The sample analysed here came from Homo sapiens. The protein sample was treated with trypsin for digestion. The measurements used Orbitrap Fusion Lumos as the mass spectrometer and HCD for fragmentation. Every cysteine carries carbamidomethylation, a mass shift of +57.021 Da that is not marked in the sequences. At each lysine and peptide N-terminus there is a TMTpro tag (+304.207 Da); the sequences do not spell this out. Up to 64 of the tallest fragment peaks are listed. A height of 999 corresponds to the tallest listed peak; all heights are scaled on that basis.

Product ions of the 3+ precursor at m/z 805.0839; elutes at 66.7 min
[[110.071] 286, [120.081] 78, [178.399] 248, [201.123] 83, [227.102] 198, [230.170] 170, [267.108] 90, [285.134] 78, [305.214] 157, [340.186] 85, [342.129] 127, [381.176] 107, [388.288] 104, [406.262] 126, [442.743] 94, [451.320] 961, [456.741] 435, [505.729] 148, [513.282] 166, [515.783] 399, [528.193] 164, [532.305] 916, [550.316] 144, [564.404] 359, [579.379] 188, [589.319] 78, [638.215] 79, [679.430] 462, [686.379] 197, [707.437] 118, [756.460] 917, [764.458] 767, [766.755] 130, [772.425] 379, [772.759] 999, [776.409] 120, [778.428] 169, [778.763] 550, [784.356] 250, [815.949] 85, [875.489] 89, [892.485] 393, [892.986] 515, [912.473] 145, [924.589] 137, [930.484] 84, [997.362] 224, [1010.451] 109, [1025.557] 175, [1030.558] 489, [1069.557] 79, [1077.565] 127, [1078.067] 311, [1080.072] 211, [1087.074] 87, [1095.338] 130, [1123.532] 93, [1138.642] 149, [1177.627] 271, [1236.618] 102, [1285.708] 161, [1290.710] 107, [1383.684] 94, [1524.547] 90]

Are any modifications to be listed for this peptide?
Yes; phosphorylation on S3.

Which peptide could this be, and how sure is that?
TGS[Phospho]PGPELLFHEGQQK
Confidence: very strong, 98%
Not ruled out: none

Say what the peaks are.
mz,ion
110.071,imm(H)
120.081,imm(F)
227.102,internal PE
267.108,internal HE
285.134,internal FH
305.214,cleaved tag
340.186,internal PEL
381.176,internal PGPE
406.262,b_1
451.320,y_1
515.783,y_6^2+
532.305,b_3-H3PO4
579.379,y_2
589.319,y_7^2+
686.379,b_5-H3PO4
707.437,y_3
764.458,y_4
772.425,prec-H3PO4^3+
772.759,prec-H3PO4^3+ isotope
776.409,b_12-H3PO4^2+
784.356,b_5
875.489,y_5-H2O
892.485,y_13^2+
892.986,y_13^2+ isotope
912.473,b_7-H3PO4
1010.451,b_7
1025.557,b_8-H3PO4
1030.558,y_6
1123.532,b_8
1138.642,b_9-H3PO4
1177.627,y_7
1236.618,b_9
1285.708,b_10-H3PO4
1290.710,y_8
1383.684,b_10